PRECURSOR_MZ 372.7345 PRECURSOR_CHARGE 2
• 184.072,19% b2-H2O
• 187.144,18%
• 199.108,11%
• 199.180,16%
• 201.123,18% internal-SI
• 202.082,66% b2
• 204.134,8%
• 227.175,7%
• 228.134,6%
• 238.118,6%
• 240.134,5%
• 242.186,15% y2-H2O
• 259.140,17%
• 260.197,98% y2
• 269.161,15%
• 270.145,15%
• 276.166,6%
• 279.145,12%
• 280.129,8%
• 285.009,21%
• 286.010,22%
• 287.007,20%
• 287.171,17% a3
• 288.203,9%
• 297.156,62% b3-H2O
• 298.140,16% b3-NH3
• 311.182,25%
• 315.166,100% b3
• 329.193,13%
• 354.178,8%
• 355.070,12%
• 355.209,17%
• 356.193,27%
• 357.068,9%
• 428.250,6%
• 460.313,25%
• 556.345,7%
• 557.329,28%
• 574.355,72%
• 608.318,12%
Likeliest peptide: NSIAVLK
Confidence: very low
Runners-up: GLNSIIK [very low]
The fragments do not clearly separate these candidates.
Neutral mass: 743.454 Da

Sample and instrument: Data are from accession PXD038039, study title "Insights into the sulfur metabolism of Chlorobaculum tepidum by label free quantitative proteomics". The sample material stems from Chlorobaculum tepidum TLS. Label-free proteomics of the green sulfur bacterium Chlorobaculum tepidum at different metabolic states: sulfur production (10 h), start (20 h) and end (40 h) of sulfur consumption after incubation. Whole cell lysates and purified extracellular sulfur globules were analysed. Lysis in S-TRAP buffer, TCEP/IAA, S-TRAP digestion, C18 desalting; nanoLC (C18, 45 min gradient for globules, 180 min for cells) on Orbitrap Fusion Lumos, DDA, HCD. Experimental condition: material: whole cell lysate; time: 40 hours post incubation. Proteins were cut into peptides with trypsin. Ion dissociation was performed by HCD.